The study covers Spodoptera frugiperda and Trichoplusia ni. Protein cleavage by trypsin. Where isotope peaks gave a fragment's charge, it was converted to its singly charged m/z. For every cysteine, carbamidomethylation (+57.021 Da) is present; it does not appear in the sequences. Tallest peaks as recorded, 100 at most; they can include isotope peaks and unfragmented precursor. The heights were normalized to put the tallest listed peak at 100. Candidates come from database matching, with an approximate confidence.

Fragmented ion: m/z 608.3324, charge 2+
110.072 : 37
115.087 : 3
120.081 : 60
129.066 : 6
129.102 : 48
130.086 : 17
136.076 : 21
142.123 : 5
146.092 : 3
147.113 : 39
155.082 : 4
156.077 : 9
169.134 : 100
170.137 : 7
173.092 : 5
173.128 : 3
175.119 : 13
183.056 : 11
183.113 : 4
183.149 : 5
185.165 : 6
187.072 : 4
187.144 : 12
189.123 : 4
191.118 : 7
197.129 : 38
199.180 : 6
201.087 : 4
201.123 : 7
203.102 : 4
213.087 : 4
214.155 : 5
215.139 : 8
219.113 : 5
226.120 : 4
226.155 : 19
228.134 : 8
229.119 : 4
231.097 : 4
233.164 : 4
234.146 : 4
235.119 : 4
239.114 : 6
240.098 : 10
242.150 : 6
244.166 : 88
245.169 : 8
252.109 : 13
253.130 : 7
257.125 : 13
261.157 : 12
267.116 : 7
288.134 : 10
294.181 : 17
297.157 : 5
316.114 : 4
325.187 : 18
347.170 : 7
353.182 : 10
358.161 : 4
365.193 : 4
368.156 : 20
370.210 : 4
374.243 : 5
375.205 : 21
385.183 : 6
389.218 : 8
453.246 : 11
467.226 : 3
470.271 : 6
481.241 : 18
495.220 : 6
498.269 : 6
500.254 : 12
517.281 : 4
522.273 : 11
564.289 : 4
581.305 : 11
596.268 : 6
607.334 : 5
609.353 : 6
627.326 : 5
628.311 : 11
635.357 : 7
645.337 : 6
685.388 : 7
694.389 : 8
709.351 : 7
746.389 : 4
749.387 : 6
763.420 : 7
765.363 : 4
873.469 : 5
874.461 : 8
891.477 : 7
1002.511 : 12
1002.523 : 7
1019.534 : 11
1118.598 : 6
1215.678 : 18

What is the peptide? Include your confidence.
PVQQQLFMPK
Conf.: 0.99

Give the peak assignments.
147.113 -> y1 | 244.166 -> y2 | 375.205 -> y3 | 522.273 -> y4 | 635.357 -> y5 | 763.420 -> y6 | 891.477 -> y7 | 1019.534 -> y8 | 1118.598 -> y9 | 197.129 -> b2 | 325.187 -> b3 | 453.246 -> b4 | 581.305 -> b5 | 694.389 -> b6 | 129.102 -> y1-H2O | 130.086 -> y1-NH3 | 226.155 -> y2-H2O | 746.389 -> y6-NH3 | 1002.511 -> y8-NH3 | 169.134 -> a2 | 214.155 -> internal QL-CO | 228.134 -> internal VQ | 242.150 -> internal QL | 257.125 -> internal QQ | 370.210 -> internal QQL | 385.183 -> internal QQQ | 389.218 -> internal QLF | 498.269 -> internal QQQL | 517.281 -> internal QQLF | 120.081 -> F immonium | 170.137 -> a2 M+1 | 245.169 -> y2 M+1

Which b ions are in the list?
b2, b3, b4, b5 and b6.

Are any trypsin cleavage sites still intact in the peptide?
No site was missed.